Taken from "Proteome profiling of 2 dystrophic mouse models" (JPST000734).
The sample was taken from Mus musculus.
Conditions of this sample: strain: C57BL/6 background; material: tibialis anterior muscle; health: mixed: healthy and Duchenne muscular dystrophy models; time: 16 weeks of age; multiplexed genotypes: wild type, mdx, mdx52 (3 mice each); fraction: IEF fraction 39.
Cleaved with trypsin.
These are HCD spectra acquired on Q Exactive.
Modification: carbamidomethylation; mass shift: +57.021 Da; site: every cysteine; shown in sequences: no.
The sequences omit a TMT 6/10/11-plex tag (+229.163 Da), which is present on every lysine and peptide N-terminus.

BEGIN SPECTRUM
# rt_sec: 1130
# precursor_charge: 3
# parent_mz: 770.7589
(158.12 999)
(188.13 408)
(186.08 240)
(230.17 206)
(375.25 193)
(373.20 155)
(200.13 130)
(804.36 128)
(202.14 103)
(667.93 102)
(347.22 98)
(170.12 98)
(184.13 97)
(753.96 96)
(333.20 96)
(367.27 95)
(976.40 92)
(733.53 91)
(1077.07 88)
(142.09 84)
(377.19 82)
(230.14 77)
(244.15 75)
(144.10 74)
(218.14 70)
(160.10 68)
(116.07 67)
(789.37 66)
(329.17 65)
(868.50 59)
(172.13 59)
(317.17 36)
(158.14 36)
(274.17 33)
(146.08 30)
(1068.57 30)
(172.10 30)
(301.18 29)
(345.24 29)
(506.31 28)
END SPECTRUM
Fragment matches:
y2 +KK	733.53
y2^2	367.27
y5^2 +EKD	667.93
y7^2 +GD	753.96
y10^2 +GGD	868.50
b6	804.36
b8 +GD	976.40
b11^2 +EKD	789.37
cleaved tag	230.17
Top candidate: SEEGGDGDEKDKK
Probability correct: 0.90
Chemical formula: C86[13C]16H168N20[15N]4O35
Share of listed intensity explained: 20%
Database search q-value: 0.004
From protein: Plasma membrane calcium-transporting ATPase 1 (Atp2b1, G5E829)
Protein's organism: Mus musculus